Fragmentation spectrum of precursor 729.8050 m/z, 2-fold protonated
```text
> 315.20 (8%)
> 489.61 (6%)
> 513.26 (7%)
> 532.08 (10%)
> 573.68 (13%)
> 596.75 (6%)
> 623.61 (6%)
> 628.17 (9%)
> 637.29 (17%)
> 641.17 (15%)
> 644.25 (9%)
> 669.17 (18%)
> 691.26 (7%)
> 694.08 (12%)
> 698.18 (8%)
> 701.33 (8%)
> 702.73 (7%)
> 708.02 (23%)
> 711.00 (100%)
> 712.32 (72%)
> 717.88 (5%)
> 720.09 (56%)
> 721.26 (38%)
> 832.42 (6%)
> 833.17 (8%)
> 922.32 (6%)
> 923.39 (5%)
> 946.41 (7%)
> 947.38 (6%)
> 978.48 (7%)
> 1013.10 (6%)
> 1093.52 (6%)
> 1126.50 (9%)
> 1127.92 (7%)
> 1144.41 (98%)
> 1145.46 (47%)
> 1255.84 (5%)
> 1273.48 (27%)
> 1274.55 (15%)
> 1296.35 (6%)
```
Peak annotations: 1144.41 (y_9) | 1145.46 (y_9 M+1) | 1273.48 (y_10) | 669.17 (y_5) | 637.29 (y_10²⁺) | 1274.55 (y_10 M+1) | 628.17 (y_10-H2O²⁺) | 1126.50 (y_9-H2O) | 701.33 (y_11²⁺) | 315.20 (b_3) | 946.41 (y_7) | 513.26 (b_5) | 832.42 (y_6)
Peptide matches:
1) GQEPTNYDYEDK: almost certain
Modified residues: none | Calculated mass: 1457.5947 Da | Precursor mass error: +0.5 ppm | Share of listed intensity explained: 38% | Bonds covered: 6 of 11 | From protein: Serine hydroxymethyltransferase (KP509_16G071800, A0A8T2T1R5) | Taxon: Ceratopteris richardii | Order not fixed by the main ion series: P4-T5, D8-K12

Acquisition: The specimen is from Ceratopteris richardii. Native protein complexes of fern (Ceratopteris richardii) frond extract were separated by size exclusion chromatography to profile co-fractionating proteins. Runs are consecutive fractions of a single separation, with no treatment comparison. Recorded for this sample: run type: fraction series; material: frond extract; extract: native extract, size exclusion chromatography. The digest was prepared with trypsin. The measurements were made on Orbitrap Fusion. Fragment masses are of low resolution, good to about 0.5 m/z.